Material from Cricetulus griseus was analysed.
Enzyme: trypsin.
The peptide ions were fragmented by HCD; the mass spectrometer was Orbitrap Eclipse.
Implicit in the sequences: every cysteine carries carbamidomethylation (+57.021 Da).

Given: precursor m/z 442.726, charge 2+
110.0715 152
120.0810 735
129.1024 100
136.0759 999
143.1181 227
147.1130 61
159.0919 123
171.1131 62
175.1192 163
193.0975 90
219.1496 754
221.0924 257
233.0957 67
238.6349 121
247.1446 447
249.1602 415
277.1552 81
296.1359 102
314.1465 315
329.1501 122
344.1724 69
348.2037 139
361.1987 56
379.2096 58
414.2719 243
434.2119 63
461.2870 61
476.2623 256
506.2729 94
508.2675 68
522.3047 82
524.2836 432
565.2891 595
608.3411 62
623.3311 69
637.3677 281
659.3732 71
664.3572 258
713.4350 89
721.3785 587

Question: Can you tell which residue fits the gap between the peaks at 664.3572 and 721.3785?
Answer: Delta = 57.0213; match: glycine (G) (residue mass 57.0215).

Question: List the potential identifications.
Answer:
1) YGVGFWR - fairly confident, 90%

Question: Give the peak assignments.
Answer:
175.1192  y1
361.1987  y2
508.2675  y3
565.2891  y4
664.3572  y5
721.3785  y6
221.0924  b2
344.1724  y2-17
193.0975  a2
434.2119  prec-17^2+
120.0810  imm. F
136.0759  imm. Y
159.0919  imm. W

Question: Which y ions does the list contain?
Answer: y1, y2, y3, y4, y5 and y6.

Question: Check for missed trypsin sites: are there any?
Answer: Zero.